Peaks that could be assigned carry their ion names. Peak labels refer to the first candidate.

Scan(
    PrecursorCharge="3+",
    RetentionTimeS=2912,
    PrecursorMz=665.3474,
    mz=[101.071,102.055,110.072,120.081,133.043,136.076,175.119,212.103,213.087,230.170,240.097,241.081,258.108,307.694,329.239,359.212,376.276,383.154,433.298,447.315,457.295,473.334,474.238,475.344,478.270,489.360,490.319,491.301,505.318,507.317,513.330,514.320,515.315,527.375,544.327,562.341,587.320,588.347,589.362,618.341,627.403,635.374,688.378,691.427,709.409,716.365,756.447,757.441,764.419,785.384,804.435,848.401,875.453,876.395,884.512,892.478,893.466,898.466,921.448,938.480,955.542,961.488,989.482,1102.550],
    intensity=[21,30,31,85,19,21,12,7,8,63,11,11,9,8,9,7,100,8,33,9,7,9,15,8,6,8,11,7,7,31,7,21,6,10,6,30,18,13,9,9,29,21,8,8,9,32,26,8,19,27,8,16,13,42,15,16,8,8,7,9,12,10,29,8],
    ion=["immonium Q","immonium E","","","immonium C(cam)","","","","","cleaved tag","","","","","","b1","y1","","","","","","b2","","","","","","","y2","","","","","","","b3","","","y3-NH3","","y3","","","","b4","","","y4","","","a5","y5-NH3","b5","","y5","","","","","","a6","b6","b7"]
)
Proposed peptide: [TMT6plex]-EDLEC[Carbamidomethyl]LIQEQMK[TMT6plex]
Confidence: very high
Competing matches: none in contention
Mods: a TMT 6/10/11-plex tag on the N-terminus, carbamidomethylation on C5 and a TMT 6/10/11-plex tag on K12; Formula: C79[13C]8H146N18[15N]2O28S2; Monoisotopic mass: 1993.0266 Da; Precursor error: -3.1 ppm; Share of listed intensity explained: 46%; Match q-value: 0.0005
Apparently also in the isolation window: [TMT6plex]-VQGLEQAVDNFEGK[TMT6plex], charge 3, m/z 664.70; its peaks: y2 (433.30); b2 (457.30); b3 (514.32); y3 (562.34); b4 (627.40); y4 (709.41); b5 (756.45); y6 (938.48); b7 (955.54)

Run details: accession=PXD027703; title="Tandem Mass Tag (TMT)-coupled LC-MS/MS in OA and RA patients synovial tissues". Biological source: Homo sapiens. The digesting enzyme was trypsin. Acquisition: HCD on Q Exactive.